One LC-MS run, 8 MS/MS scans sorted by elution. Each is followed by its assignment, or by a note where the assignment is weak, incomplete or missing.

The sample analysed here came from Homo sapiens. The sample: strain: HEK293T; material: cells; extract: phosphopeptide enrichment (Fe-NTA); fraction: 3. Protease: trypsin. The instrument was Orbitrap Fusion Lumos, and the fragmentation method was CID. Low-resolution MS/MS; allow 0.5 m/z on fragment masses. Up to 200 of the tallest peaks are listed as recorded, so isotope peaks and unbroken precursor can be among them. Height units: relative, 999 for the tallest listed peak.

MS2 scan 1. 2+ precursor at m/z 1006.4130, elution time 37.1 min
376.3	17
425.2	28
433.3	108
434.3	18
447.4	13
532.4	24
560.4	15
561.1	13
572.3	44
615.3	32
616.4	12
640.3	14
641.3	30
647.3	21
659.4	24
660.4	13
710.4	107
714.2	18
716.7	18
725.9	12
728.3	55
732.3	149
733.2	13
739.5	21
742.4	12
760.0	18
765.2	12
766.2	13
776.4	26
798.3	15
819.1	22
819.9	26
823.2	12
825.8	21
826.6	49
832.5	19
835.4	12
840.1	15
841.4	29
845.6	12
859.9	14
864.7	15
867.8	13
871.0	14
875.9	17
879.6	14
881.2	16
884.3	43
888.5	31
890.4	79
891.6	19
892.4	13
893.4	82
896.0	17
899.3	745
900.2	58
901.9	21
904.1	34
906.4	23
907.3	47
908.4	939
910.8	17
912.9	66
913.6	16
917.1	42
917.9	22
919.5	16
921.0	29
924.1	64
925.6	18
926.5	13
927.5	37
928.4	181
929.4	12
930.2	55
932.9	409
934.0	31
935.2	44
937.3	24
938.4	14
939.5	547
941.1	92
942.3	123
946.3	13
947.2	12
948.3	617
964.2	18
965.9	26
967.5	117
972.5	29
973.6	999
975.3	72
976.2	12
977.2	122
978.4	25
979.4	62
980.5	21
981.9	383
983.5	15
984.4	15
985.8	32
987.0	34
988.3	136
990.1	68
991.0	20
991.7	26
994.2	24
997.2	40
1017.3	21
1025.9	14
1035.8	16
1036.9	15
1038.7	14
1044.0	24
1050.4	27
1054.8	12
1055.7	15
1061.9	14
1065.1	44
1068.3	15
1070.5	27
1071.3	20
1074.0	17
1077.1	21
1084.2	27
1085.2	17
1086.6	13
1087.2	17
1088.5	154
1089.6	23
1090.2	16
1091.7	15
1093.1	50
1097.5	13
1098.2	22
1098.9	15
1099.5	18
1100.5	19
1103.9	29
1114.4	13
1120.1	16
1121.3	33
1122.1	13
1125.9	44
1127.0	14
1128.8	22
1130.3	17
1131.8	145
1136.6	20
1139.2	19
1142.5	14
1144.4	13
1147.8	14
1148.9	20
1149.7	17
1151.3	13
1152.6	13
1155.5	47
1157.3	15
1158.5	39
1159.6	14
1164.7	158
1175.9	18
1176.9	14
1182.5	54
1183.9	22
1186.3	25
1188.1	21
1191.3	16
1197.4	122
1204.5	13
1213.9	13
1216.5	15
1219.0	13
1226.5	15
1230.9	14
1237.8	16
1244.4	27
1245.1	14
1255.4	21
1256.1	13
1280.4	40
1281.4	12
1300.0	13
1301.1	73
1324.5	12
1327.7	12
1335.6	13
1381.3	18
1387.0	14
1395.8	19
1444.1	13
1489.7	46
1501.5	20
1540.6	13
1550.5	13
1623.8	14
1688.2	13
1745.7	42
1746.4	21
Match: (+229.16)-TQTGDSSS(+79.97)IS(+79.97)SFSYR
Confidence in the match: less likely, 25%
Runners-up: (+229.16)-TQTGDSSS(+79.97)ISS(+79.97)FSYR - less likely, 15%; (+229.16)-TQTGDS(+79.97)SSIS(+79.97)SFSYR - less likely, 15%; (+229.16)-TQTGDSS(+79.97)SIS(+79.97)SFSYR - less likely, 15%
The peaks do not settle the modification site.
Peak assignments, assuming the first: 939.5 [y7], 1088.5 [b9-H3PO4 or y8-H2O], 732.3 [b5], 728.3 [y6-H3PO4], 1182.5 [y10-H3PO4], 1489.7 [b12-H3PO4], 572.3 [y4], 1280.4 [y10], 888.5 [b7-H2O], 425.2 [y3], 532.4 [a3], 659.4 [y5], 906.4 [b7], 1255.4 [b10-H3PO4], 660.4 [y5 M+1], 733.2 [b5 M+1], 1281.4 [y10 M+1]

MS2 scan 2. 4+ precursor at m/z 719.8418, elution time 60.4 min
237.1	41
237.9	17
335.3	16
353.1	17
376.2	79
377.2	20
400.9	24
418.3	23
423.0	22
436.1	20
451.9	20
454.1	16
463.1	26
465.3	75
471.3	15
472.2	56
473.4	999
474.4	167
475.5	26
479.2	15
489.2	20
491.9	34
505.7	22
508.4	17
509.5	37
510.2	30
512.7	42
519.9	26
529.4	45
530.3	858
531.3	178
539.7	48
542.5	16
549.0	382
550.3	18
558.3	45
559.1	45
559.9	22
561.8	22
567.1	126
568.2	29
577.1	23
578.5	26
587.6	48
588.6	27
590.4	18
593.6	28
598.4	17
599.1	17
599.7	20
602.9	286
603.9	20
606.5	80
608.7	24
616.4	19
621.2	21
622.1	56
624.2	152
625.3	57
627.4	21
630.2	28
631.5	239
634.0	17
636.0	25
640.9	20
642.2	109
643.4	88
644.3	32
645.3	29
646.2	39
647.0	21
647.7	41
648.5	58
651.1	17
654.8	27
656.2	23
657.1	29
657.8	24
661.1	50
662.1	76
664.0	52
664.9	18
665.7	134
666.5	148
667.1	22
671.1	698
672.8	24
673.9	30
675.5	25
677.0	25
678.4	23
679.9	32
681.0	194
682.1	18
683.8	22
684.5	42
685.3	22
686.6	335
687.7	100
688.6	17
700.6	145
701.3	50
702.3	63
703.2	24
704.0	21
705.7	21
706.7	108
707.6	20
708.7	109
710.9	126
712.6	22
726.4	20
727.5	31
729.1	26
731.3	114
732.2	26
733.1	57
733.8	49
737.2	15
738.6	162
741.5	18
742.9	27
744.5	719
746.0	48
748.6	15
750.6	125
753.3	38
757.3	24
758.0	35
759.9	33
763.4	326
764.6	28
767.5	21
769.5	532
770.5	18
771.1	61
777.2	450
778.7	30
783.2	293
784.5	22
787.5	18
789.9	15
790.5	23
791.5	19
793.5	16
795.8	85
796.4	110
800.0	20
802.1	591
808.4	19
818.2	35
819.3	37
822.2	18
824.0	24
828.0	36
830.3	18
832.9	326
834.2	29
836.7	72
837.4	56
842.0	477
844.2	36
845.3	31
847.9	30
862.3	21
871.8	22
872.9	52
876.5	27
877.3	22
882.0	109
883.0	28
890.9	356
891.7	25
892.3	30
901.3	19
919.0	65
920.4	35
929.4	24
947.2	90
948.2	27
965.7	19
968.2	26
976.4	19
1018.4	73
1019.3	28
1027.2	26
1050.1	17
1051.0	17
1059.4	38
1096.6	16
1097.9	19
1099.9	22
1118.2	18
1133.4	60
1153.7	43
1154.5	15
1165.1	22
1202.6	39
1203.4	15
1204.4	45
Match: (+229.16)-DEEQSEADAGS(+79.97)GPPTPGPTTLGPK(+229.16)
Confidence in the match: highly likely, 85%
Runners-up: (+229.16)-DEEQSEADAGSGPPT(+79.97)PGPTTLGPK(+229.16) - less likely, 15%
The peaks do not settle the modification site.
Chemical formula: C113[13C]8H193N28[15N]2O48P
Theoretical neutral mass: 2875.3530 Da
Backbone bonds with an ion: 10 of 23
Organism: Homo sapiens
Peak assignments, assuming the first: 473.4 [y2], 530.3 [y3], 744.5 [y5], 842.0 [b15-H3PO4 2+], 549.0 [y9 2+], 890.9 [b15 2+], 631.5 [b10 2+], 531.3 [y3 M+1], 474.4 [y2 M+1], 731.3 [b4], 882.0 [b15-H2O 2+], 947.2 [b6], 376.2 [y1], 1133.4 [b8], 1204.4 [b9], 948.2 [b6 M+1], 732.2 [b4 M+1], 377.2 [y1 M+1]

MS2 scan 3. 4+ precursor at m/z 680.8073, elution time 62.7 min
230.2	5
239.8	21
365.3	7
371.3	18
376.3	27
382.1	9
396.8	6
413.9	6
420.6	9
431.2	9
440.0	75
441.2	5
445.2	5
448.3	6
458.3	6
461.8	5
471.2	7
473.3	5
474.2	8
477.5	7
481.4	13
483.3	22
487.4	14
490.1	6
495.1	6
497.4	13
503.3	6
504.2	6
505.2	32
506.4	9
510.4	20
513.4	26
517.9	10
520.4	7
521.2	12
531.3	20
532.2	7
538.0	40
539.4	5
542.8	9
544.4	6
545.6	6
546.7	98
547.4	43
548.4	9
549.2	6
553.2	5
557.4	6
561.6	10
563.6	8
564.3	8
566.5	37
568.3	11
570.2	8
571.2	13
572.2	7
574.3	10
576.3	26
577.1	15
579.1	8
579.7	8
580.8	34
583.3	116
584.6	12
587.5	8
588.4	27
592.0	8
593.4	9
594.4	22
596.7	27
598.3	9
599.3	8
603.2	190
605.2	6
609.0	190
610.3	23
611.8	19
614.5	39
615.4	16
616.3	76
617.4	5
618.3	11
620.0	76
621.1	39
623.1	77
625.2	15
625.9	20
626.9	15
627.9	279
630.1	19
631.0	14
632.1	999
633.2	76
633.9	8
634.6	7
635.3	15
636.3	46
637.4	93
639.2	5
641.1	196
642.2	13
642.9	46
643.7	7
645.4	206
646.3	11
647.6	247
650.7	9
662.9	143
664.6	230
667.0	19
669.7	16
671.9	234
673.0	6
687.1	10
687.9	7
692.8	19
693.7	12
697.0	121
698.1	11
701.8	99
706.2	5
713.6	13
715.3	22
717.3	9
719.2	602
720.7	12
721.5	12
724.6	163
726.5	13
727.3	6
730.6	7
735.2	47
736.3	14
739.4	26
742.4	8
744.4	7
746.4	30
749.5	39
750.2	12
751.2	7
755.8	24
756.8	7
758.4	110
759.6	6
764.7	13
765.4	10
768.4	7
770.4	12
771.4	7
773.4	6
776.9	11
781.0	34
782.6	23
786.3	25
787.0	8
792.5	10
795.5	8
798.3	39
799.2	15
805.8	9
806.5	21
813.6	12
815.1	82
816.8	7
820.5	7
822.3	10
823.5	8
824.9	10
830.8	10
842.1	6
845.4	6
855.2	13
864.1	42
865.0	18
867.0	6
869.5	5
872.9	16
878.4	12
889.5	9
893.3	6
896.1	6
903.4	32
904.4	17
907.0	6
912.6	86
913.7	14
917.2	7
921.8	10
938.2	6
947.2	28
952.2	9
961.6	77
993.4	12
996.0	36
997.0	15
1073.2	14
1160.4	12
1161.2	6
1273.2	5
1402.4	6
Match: (+229.16)-LSTTPS(+79.97)PTSS(+79.97)LHEDGVEDFRR
Confidence in the match: about even, 55%
Runners-up: (+229.16)-LSTTPSPT(+79.97)SS(+79.97)LHEDGVEDFRR - less likely, 15%; (+229.16)-LSTTPS(+79.97)PTS(+79.97)SLHEDGVEDFRR - less likely, 10%; (+229.16)-LSTTPSPTS(+79.97)S(+79.97)LHEDGVEDFRR - less likely, 10%
The peaks do not settle the modification site.
Organism: Homo sapiens
Peak assignments, assuming the first: 632.1 [y16-H3PO4 3+ or b4], 664.6 [y16 3+ or y17-H3PO4 3+], 609.0 [y15 3+], 697.0 [y17 3+], 758.4 [y19-H2O 3+], 912.6 [y15 2+ or b14-H2O 2+], 864.1 [y15-H3PO4 2+], 996.0 [y17-H3PO4 2+], 513.4 [b3-H2O], 239.8 [y3 2+], 625.9 [b10-H3PO4 2+], 531.3 [b3], 532.2 [b3 M+1]

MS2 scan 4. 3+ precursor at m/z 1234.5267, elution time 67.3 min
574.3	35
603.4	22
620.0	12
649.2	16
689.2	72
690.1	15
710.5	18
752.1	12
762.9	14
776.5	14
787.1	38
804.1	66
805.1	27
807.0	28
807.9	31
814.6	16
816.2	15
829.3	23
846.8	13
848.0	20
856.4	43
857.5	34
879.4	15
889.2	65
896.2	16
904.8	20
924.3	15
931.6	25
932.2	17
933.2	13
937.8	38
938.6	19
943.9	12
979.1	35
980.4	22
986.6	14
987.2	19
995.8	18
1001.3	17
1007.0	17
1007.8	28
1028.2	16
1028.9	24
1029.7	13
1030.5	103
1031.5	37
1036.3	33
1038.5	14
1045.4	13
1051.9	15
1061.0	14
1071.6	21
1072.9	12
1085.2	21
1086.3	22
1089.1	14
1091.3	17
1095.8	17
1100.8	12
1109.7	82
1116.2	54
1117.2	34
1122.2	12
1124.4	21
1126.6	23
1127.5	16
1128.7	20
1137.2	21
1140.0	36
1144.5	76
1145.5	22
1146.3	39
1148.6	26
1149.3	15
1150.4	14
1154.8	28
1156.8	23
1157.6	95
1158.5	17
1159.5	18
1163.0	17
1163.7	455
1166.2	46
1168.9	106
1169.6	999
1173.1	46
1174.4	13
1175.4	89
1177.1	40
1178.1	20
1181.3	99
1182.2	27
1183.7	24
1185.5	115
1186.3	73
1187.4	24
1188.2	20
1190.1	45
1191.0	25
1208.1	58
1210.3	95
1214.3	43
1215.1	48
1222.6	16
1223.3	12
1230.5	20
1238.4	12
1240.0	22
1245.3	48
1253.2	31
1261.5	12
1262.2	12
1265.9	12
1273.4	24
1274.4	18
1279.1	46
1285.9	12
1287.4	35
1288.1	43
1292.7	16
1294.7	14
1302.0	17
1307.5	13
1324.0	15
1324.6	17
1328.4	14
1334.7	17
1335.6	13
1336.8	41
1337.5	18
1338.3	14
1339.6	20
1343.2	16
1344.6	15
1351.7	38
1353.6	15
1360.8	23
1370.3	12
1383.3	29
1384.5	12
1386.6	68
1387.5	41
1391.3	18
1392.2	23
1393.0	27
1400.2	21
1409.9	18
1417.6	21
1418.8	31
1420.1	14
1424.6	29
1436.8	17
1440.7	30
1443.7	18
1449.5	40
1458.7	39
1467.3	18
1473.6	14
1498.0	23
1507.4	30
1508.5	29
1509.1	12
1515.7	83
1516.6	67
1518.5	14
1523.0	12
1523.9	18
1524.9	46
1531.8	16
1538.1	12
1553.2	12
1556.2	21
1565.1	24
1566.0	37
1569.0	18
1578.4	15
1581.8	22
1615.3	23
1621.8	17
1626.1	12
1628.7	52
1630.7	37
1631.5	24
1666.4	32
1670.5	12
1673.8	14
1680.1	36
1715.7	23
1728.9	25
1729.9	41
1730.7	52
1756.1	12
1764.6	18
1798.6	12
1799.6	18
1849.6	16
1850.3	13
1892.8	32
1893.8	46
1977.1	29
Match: (+229.16)-DNDDDQS(+79.97)DK(+229.16)GT(+79.97)YTIELENPNSEEVEAR
Confidence in the match: more likely than not, 70%
Runners-up: (+229.16)-DNDDDQS(+79.97)DK(+229.16)GTYT(+79.97)IELENPNSEEVEAR - less likely, 25%
The peaks do not settle the modification site.
Organism: Homo sapiens
Peak assignments, assuming the first: 1030.5 [y9], 1515.7 [y13 or y24-H3PO4 2+], 1109.7 [b15-H3PO4 2+], 1144.5 [y10], 689.2 [b4], 1386.6 [y12], 1166.2 [b16-H3PO4 2+], 1214.3 [b8], 1387.5 [y12 M+1], 1031.5 [y9 M+1], 574.3 [b3], 1892.8 [y16], 1253.2 [y20-H3PO4 2+], 1393.0 [b20-H3PO4 2+], 1273.4 [y11], 1615.3 [b24-H3PO4 2+], 603.4 [y5], 1145.5 [y10 M+1], 1274.4 [y11 M+1], 690.1 [b4 M+1]

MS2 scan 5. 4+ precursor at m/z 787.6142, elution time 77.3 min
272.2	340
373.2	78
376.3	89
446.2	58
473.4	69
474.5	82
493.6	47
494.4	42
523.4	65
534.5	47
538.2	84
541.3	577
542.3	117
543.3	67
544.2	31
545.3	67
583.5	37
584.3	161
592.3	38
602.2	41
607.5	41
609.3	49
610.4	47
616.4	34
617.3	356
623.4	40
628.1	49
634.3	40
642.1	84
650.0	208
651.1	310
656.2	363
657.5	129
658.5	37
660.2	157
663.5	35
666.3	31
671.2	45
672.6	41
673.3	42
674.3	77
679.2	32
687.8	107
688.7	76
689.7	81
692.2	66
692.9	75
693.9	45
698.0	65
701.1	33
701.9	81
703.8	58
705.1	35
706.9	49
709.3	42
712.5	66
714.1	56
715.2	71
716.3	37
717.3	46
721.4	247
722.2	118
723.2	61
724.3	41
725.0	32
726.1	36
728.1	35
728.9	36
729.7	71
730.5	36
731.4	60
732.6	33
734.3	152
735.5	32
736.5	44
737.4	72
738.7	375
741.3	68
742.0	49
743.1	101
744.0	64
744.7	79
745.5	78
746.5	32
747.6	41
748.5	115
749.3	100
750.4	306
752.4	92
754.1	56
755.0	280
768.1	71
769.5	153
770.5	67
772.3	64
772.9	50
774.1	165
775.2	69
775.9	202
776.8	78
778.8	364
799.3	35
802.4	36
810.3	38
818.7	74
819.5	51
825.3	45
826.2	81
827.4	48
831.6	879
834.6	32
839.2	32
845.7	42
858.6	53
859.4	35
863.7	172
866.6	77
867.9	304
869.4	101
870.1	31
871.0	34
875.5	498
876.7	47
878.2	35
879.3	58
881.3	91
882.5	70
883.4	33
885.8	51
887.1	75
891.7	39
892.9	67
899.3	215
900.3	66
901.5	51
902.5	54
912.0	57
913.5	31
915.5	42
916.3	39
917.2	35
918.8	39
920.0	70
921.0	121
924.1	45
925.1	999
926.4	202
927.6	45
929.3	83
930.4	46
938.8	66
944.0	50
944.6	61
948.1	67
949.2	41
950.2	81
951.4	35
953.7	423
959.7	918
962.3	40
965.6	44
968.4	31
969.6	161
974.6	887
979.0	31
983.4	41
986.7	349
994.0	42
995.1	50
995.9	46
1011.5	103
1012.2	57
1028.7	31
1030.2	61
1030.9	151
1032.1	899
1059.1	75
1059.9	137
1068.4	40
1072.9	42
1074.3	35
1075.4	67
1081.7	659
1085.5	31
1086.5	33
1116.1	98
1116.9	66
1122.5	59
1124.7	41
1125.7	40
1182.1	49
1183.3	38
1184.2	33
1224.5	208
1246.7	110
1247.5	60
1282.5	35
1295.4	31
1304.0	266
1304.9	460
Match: (+229.16)-YDS(+79.97)DGDK(+229.16)SDDLVVDVSNEDPATPR
Confidence in the match: about even, 50%
Runners-up: (+229.16)-Y(+79.97)DSDGDK(+229.16)SDDLVVDVSNEDPATPR - about even, 45%; (+229.16)-YDSDGDK(+229.16)S(+79.97)DDLVVDVSNEDPATPR - less likely, 5%
The peaks do not settle the modification site.
Organism: Homo sapiens
Peak assignments, assuming the first: 925.1 [b12 2+], 1032.1 [b14 2+], 974.6 [b13 2+], 1081.7 [b15 2+], 541.3 [y5], 875.5 [b11 2+], 656.2 [y6], 986.7 [y9], 272.2 [y2], 1304.0 [b19 2+ or b20-H3PO4 2+], 899.3 [y8], 542.3 [y5 M+1], 1246.7 [b18 2+], 749.3 [b5-H3PO4], 1116.1 [b16-H2O 2+], 373.2 [y3], 900.3 [y8 M+1], 962.3 [b6], 1085.5 [y10]

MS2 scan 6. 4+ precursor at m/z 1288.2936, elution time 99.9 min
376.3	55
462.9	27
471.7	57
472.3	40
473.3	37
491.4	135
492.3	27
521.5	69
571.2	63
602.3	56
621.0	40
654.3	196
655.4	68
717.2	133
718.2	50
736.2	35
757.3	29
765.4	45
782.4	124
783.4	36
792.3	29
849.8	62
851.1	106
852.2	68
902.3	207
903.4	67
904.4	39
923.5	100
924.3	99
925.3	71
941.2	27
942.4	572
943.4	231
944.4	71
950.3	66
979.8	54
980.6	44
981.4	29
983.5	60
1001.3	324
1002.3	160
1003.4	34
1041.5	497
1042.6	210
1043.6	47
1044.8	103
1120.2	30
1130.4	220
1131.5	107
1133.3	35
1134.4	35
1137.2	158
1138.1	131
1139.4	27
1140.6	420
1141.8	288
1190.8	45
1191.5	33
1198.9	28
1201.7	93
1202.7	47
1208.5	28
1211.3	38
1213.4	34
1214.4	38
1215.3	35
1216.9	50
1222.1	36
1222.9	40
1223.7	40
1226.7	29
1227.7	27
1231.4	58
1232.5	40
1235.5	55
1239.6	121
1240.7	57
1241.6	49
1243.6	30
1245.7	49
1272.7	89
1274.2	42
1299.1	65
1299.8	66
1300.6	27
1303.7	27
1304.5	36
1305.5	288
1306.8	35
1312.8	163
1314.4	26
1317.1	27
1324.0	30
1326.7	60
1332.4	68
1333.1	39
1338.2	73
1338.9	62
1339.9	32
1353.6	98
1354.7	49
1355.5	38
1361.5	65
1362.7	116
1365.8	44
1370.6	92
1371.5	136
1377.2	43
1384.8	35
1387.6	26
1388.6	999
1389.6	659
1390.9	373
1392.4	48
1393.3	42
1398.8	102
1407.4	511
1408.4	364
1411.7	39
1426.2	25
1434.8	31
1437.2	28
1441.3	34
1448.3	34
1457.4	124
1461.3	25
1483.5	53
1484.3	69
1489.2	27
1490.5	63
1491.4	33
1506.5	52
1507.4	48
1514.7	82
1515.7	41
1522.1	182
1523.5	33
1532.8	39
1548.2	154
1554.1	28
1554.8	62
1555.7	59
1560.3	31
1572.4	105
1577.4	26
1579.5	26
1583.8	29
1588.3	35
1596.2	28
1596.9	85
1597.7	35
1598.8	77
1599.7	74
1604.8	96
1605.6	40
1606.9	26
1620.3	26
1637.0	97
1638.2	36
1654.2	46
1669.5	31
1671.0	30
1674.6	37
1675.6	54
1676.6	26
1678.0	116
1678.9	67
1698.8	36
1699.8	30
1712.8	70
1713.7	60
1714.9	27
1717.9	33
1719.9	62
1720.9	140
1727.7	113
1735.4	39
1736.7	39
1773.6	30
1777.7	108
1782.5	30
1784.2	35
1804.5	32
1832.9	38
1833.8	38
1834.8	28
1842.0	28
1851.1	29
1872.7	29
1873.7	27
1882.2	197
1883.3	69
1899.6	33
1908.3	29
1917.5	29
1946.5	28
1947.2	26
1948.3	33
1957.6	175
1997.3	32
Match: (+229.16)-DGAEDGQVEEEPLNS(+79.97)EDDVS(+79.97)DEEGQELFDTENVVVC(+57.02)QYDK(+229.16)
Confidence in the match: highly likely, 90%
Runners-up: none found
Chemical formula: C202[13C]8H321N49[15N]2O93P2S
Theoretical neutral mass: 5149.1362 Da
Backbone bonds with an ion: 23 of 39
Organism: Homo sapiens
Peak assignments: 1388.6 [b11], 1389.6 [b11 M+1], 942.4 [y5], 1407.4 [y21 2+], 1041.5 [y6], 1140.6 [y7], 1390.9 [b23-H3PO4 2+], 1001.3 [b8], 943.4 [y5 M+1], 1130.4 [b9], 1042.6 [y6 M+1], 902.3 [b7], 1882.2 [y29 2+], 654.3 [y3], 1002.3 [b8 M+1], 1137.2 [y17 2+], 1371.5 [b11-NH3], 491.4 [y2], 717.2 [b5], 782.4 [y4], 1239.6 [y8], 1678.0 [b28-H3PO4 2+], 1727.7 [y27-H3PO4 2+], 1131.5 [b9 M+1], 923.5 [y13 2+], 1353.6 [y9], 1201.7 [y18 2+], 1370.6 [b11-H2O], 1596.9 [b26 2+], 1712.8 [b14], 655.4 [y3 M+1], 903.4 [b7 M+1], 1713.7 [b14 M+1], 1240.7 [y8 M+1], 602.3 [b4], 376.3 [y1], 718.2 [b5 M+1], 1354.7 [y9 M+1], 783.4 [y4 M+1], 1698.8 [y12], 1699.8 [y12 M+1], 1583.8 [y11], 492.3 [y2 M+1]

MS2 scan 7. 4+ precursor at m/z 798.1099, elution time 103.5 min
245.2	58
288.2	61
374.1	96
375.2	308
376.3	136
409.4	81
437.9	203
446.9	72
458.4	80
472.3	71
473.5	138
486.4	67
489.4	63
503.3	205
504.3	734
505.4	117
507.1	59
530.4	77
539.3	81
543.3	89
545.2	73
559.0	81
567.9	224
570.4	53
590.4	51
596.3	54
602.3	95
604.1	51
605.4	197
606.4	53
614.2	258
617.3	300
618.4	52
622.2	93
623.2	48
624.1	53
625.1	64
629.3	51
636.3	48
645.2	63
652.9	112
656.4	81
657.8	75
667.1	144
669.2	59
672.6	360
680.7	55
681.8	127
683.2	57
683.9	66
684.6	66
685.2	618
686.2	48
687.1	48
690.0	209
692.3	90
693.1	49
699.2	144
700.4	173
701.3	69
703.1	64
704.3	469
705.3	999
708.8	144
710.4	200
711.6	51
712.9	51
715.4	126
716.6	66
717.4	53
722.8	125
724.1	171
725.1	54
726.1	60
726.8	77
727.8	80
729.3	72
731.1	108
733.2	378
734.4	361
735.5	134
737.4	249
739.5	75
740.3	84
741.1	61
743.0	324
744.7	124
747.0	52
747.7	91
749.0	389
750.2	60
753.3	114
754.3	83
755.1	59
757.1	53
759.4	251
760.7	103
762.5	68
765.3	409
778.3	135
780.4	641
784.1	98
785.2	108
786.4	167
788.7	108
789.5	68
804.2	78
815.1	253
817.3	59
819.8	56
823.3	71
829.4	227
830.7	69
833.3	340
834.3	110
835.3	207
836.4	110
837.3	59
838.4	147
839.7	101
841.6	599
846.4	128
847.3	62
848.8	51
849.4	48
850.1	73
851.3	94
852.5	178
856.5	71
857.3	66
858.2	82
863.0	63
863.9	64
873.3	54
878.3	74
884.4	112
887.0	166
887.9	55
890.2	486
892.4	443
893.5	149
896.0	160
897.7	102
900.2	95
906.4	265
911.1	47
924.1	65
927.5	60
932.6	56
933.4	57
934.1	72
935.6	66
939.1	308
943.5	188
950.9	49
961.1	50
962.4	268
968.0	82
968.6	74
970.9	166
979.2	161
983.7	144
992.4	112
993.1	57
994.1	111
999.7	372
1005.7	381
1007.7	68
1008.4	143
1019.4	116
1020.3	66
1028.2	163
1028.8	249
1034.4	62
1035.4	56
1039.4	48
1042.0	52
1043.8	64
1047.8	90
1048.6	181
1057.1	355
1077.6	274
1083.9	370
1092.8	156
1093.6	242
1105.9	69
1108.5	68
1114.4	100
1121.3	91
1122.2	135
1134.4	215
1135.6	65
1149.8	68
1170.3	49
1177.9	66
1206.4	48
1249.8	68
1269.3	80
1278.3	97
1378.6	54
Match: (+229.16)-DLFETGLEDENNS(+79.97)PLEDEESLESIR
Confidence in the match: almost certain, 99%
Runners-up: none found
Chemical formula: C128[13C]4H207N31[15N]O57P
Theoretical neutral mass: 3188.4125 Da
Backbone bonds with an ion: 18 of 24
Organism: Homo sapiens
Peak assignments: 504.3 [y4], 704.3 [y6], 892.4 [b6], 1005.7 [b7], 1057.1 [b16 2+], 833.3 [y7], 375.2 [y3], 617.3 [y5], 1077.6 [y9], 962.4 [y8], 906.4 [y15 2+], 1134.4 [b8], 835.3 [b5], 605.4 [b3], 943.5 [b15-H3PO4 2+], 970.9 [y16 2+], 887.0 [b14-H3PO4 2+], 893.5 [b6 M+1], 838.4 [b13-H3PO4 2+], 708.8 [y12 2+], 505.4 [y4 M+1], 992.4 [b15 2+], 836.4 [b5 M+1], 834.3 [y7 M+1], 1114.4 [b17 2+], 458.4 [b2], 1135.6 [b8 M+1], 288.2 [y2], 1378.6 [b10], 606.4 [b3 M+1], 618.4 [y5 M+1]

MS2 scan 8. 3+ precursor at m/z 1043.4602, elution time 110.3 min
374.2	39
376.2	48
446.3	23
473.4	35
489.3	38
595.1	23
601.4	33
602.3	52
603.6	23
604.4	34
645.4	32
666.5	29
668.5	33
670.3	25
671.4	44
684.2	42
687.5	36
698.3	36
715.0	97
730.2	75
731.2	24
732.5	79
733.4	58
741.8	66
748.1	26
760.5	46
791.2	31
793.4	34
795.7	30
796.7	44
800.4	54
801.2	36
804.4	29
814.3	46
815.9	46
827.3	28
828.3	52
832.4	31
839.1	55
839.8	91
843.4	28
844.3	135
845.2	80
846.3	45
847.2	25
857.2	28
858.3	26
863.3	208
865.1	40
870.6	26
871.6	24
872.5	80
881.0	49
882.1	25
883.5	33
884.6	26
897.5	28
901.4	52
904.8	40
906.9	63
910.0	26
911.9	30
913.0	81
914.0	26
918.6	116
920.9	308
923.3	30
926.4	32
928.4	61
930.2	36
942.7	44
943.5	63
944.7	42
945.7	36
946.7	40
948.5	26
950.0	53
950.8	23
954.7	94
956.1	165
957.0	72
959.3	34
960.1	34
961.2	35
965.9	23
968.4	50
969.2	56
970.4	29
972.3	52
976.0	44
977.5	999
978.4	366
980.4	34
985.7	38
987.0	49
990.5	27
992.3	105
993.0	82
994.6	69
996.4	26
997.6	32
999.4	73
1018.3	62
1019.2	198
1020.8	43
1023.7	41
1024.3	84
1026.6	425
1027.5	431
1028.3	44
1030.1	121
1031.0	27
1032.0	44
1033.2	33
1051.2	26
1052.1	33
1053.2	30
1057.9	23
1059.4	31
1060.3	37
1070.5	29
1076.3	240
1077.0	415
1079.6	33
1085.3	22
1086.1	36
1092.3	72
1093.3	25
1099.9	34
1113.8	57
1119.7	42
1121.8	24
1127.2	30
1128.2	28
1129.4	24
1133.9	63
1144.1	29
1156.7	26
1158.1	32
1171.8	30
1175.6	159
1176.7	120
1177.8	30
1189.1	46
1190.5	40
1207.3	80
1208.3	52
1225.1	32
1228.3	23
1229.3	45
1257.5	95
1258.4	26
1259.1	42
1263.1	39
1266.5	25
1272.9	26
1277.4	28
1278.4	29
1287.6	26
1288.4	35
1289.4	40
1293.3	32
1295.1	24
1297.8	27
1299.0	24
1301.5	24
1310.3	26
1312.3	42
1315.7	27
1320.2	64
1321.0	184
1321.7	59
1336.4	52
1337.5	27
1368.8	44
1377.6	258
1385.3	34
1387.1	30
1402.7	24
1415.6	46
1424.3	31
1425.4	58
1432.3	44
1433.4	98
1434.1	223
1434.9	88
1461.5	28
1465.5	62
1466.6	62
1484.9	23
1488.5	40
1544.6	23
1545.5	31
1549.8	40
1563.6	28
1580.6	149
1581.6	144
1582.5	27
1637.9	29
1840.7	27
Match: (+229.16)-GSTEGS(+79.97)ESYEEDPYLVVNPNYLLED
Confidence in the match: more likely than not, 70%
Runners-up: (+229.16)-GSTEGSES(+79.97)YEEDPYLVVNPNYLLED - less likely, 15%; (+229.16)-GST(+79.97)EGSESYEEDPYLVVNPNYLLED - less likely, 10%
The peaks do not settle the modification site.
Organism: Homo sapiens
Peak assignments, assuming the first: 977.5 [y8], 1026.6 [b16 2+ or b8-H2O], 978.4 [y8 M+1], 920.9 [b14 2+], 1076.3 [y9 or b17 2+], 1434.1 [b23 2+], 863.3 [y7], 1321.0 [b21 2+], 1175.6 [y10], 1580.6 [b12], 1581.6 [b12 M+1], 1176.7 [y10 M+1], 1466.6 [b11 M+1], 1465.5 [b11], 828.3 [b6], 376.2 [y3], 374.2 [b2], 489.3 [y4], 1840.7 [b14]